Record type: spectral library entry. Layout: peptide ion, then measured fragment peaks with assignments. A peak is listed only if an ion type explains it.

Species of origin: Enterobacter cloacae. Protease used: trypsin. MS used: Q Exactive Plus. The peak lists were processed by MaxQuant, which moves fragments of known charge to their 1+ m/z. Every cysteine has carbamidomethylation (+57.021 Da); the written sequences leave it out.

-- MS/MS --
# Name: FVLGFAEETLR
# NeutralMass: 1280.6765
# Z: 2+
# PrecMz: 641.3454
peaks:
	120.081 [662] (imm. F)
	171.113 [25] (int. LG)
	175.119 [78] (y1+)
	177.102 [10] (int. GF-CO)
	185.165 [27] (int. VL-CO)
	191.118 [15] (int. FA-CO)
	205.098 [17] (int. GF)
	213.160 [16] (int. VL)
	219.114 [23] (int. FA)
	219.150 [800] (a2+)
	247.145 [442] (b2+)
	270.180 [21] (int. VLG)
	276.135 [16] (int. GFA)
	288.204 [18] (y2+)
	318.182 [51] (int. LGF)
	360.227 [25] (b3+)
	372.227 [16] (y3-NH3+)
	389.254 [77] (y3+)
	417.251 [24] (b4+)
	518.295 [112] (y4+)
	629.321 [12] (y5-H2O+)
	647.337 [185] (y5+)
	718.375 [398] (y6+)
	865.443 [256] (y7+)
	905.445 [13] (y8-NH3+)
	922.465 [913] (y8+)
	1017.542 [17] (y9-H2O+)
	1018.524 [15] (y9-NH3+)
	1035.549 [1000] (y9+)
	1134.615 [37] (y10+)
Chance of being right: 99%

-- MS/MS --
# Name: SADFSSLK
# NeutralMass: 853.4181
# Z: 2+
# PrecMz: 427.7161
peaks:
	60.045 [230] (a1+)
	84.082 [166] (imm. K-NH3)
	86.097 [257] (imm. L/I)
	120.081 [119] (imm. F)
	129.103 [305] (y1-H2O+)
	130.087 [41] (y1-NH3+)
	131.082 [1000] (a2+)
	147.113 [101] (y1+)
	159.077 [412] (b2+)
	173.129 [108] (int. SL-CO)
	201.124 [48] (int. SL)
	235.108 [60] (int. FS)
	260.197 [85] (y2+)
	263.103 [62] (int. DF)
	274.104 [75] (b3+)
	347.230 [84] (y3+)
	434.263 [126] (y4+)
	581.331 [215] (y5+)
	678.343 [48] (y6-H2O+)
	696.358 [498] (y6+)
	767.395 [74] (y7+)
Chance of being right: 99%

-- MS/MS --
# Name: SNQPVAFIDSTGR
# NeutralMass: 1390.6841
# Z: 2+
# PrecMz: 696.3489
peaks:
	101.072 [252] (imm. Q)
	120.081 [169] (imm. F)
	169.134 [62] (int. PV-CO)
	175.119 [104] (y1+)
	185.056 [38] (b2-NH3+)
	197.129 [64] (int. PV)
	202.083 [176] (b2+)
	268.166 [43] (int. PVA)
	313.114 [79] (b3-NH3+)
	330.141 [116] (b3+)
	420.222 [122] (y4+)
	535.249 [94] (y5+)
	648.334 [118] (y6+)
	795.402 [227] (y7+)
	866.438 [282] (y8+)
	965.499 [123] (y9+)
	1062.559 [1000] (y10+)
	1172.612 [147] (y11-H2O+)
Chance of being right: 99%

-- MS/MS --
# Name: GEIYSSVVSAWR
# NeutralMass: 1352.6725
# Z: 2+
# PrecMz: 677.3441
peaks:
	102.055 [55] (imm. E)
	136.076 [330] (imm. Y)
	159.077 [95] (a2+)
	159.092 [81] (imm. W)
	175.120 [169] (y1+)
	187.072 [304] (b2+)
	249.160 [126] (int. IY-CO)
	251.103 [56] (int. YS)
	272.159 [69] (a3+)
	277.155 [64] (int. IY)
	300.156 [281] (b3+)
	361.199 [60] (y2+)
	432.237 [68] (y3+)
	618.338 [450] (y5+)
	717.406 [231] (y6+)
	804.438 [442] (y7+)
	891.470 [1000] (y8+)
	1036.527 [343] (y9-H2O+)
	1054.533 [815] (y9+)
	1167.616 [95] (y10+)
Chance of being right: 99%